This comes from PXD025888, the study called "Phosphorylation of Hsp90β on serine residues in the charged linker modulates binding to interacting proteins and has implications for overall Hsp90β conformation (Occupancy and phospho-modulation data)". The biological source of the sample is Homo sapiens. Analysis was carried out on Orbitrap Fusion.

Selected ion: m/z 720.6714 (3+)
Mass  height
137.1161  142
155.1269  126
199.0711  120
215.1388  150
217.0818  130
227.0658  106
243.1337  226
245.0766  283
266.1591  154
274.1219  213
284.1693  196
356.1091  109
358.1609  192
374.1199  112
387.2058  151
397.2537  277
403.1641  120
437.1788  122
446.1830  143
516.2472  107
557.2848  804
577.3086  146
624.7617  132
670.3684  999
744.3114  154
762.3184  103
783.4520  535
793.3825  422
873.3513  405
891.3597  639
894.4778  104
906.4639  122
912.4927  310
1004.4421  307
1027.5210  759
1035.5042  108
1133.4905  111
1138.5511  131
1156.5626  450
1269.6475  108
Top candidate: LNR(+10)S(ph)NSELEDEILC(cam)LEK(+8) [confident]
Chemical formula: C73[13C]12H145N18[15N]6O36PS | Theoretical neutral mass: 2158.9936 Da | Precursor mass error: -0.6 ppm | Bonds covered: 11 of 16 | Measured neutral mass: 2158.992 Da
Assignments: 137.1161 = y1-H2O | 155.1269 = y1 | 199.0711 = int(SE-H2O) | 215.1388 = int(EL-CO) | 217.0818 = int(SE) | 227.0658 = int(ED-H2O) | 243.1337 = int(EL) | 245.0766 = int(ED) | 266.1591 = y2-H2O | 274.1219 = int(LC(cam)) | 284.1693 = y2 | 356.1091 = int(EDE-H2O) | 358.1609 = int(LED) | 374.1199 = int(EDE) | 387.2058 = int(ILC(cam)) | 397.2537 = y3 | 403.1641 = int(C(cam)LE) | 437.1788 = b7-H2O(2+) | 446.1830 = b7(2+) | 516.2472 = int(EILC(cam)) | 557.2848 = y4 | 577.3086 = b5-H3PO4 | 624.7617 = b10(2+) | 670.3684 = y5 | 744.3114 = b6-H2O | 762.3184 = b6 | 783.4520 = y6 | 793.3825 = b7-H3PO4 | 873.3513 = b7-H2O | 891.3597 = b7 | 894.4778 = y7-H2O | 906.4639 = b8-H3PO4 | 912.4927 = y7 | 1004.4421 = b8 | 1027.5210 = y8 | 1035.5042 = b9-H3PO4 | 1133.4905 = b9 | 1138.5511 = y9-H2O | 1156.5626 = y9 | 1269.6475 = y10